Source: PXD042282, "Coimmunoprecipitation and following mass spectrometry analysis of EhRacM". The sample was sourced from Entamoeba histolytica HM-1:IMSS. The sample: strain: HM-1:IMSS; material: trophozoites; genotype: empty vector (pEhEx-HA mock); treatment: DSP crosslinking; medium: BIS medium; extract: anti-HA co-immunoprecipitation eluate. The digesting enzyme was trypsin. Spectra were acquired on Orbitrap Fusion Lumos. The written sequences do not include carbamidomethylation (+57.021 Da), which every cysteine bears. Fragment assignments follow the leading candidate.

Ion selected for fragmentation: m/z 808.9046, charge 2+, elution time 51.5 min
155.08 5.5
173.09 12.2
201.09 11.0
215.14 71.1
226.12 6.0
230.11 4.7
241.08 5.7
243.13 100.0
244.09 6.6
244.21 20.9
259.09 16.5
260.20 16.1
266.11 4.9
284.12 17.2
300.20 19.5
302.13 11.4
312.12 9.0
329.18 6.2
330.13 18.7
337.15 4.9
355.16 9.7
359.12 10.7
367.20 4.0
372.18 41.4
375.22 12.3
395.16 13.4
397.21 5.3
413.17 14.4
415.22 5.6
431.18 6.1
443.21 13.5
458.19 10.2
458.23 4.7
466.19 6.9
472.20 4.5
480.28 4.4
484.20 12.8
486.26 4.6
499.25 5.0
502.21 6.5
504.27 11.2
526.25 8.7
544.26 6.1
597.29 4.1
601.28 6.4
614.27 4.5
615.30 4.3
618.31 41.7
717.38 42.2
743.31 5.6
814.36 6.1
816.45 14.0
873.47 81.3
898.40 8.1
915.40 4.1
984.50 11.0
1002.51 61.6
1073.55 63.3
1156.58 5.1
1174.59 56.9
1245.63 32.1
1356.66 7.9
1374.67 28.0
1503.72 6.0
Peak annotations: y2 = 260.20 | y3 = 375.22 | y4 = 504.27 | y5 = 618.31 | y6 = 717.38 | y7 = 816.45 | y8 = 873.47 | y9 = 1002.51 | y10 = 1073.55 | y11 = 1174.59 | y12 = 1245.63 | y13 = 1374.67 | y14 = 1503.72 | b2 = 243.13 | b3 = 372.18 | b4 = 443.21 | b5 = 544.26 | b6 = 615.30 | y4-18 = 486.26 | y5-17 = 601.28 | y9-18 = 984.50 | y11-18 = 1156.58 | y13-18 = 1356.66 | b5-18 = 526.25 | b6-18 = 597.29 | a2 = 215.14 | a4 = 415.22 | internal AT-18 = 155.08 | internal AT = 173.09 | internal EA = 201.09 | internal EE-18 = 241.08 | internal NE = 244.09 | internal EE = 259.09 | internal EAT-18 = 284.12 | internal EAT = 302.13 | internal EEA-18 = 312.12 | internal EEA = 330.13 | internal NED = 359.12 | internal EEAT = 431.18 | internal VNED = 458.19 | internal NEDI = 472.20
Hits:
1) IEEATAEGVVNEDIK (0.99)
Formula: C68H113N17O28; Precursor mass error: +0.3 ppm; Explained intensity: 83%; Protein match: Uncharacterized protein (EHI_194550, C4LZW6); Location: 210-224; Protein's organism: Entamoeba histolytica; Observed mass: 1615.795 Da; Order taken from the database: I14-K15